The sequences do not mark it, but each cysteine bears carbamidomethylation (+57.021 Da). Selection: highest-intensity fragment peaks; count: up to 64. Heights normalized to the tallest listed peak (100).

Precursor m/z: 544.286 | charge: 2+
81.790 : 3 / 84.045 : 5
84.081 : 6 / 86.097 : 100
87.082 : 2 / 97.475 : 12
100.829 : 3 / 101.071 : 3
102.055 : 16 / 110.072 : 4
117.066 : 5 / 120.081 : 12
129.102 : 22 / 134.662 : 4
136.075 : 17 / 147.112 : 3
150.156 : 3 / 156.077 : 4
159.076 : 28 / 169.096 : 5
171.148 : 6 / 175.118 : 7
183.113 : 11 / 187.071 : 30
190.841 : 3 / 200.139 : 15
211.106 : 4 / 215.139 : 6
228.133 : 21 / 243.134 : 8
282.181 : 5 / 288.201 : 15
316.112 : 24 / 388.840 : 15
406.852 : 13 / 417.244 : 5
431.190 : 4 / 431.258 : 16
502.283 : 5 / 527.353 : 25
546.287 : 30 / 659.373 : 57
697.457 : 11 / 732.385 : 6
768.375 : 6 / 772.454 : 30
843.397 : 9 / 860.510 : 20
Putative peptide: DAELLEEIR
Certainty: high, 99%
Modified residues: none | Bond coverage: 7 of 8 | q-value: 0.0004 | Order not shown by the fragments: D1-A2
Fragment ions: 86.097 -> imm. L/I; 659.373 -> y5; 772.454 -> y6; 546.287 -> y4; 187.071 -> b2; 159.076 -> a2; 316.112 -> b3; 102.055 -> imm. E; 288.201 -> y2; 243.134 -> int(EL); 175.118 -> y1; 215.139 -> int(EL-CO); 84.045 -> imm. E-H2O; 417.244 -> y3

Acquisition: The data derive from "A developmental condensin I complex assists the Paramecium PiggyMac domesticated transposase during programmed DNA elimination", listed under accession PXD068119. Sample organism: Paramecium tetraurelia. The study asks how the Paramecium PiggyMac (Pgm) domesticated transposase and its PgmL partners are targeted during programmed DNA elimination. Proximity labelling proteomes of Pgm and PgmL4a revealed condensin I subunits, and immunoprecipitations of a developmental condensin tested its physical links to the cleavage machinery. Proteins were digested with trypsin. Mass spectrometer used: timsTOF Pro 2.